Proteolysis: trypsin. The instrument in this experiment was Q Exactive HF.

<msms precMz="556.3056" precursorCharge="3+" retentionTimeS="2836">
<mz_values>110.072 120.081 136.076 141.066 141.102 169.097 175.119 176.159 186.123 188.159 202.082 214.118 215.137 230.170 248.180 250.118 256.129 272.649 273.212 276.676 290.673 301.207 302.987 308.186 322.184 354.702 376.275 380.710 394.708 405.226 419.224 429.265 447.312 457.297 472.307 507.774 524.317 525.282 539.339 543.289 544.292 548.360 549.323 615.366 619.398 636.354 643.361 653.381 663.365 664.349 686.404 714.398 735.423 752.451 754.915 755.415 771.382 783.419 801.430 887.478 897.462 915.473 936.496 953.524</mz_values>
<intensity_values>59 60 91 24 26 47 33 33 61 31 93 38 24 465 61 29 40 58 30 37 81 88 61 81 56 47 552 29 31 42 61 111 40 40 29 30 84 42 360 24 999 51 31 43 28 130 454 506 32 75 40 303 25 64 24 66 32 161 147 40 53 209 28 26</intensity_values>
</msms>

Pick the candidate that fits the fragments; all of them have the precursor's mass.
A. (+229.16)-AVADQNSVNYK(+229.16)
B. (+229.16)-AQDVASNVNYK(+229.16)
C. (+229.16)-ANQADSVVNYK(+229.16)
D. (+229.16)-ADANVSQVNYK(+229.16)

It's B: (+229.16)-AQDVASNVNYK(+229.16). In terms of matched b and y ions, the counts are 8 for A, 12 for B, 6 for C and 6 for D.

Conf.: secure
Identified fragments: 544.29 (b(3)); 376.28 (y(1)); 653.38 (y(3)); 230.17 (intact tag); 643.36 (b(4)); 539.34 (y(2)); 714.40 (b(5)); 915.47 (b(7)); 783.42 (b(6)-H2O); 801.43 (b(6)); 636.35 (y(3)-NH3); 429.27 (b(2)); 202.08 (SN internal); 136.08 (immonium Y); 301.21 (b(1)); 752.45 (y(4)); 186.12 (NV-CO internal); 897.46 (b(7)-H2O); 615.37 (a(4)); 887.48 (a(7)); 686.40 (a(5)); 214.12 (NV internal); 273.21 (a(1)); 936.50 (y(6)-NH3); 953.52 (y(6)); 735.42 (y(4)-NH3)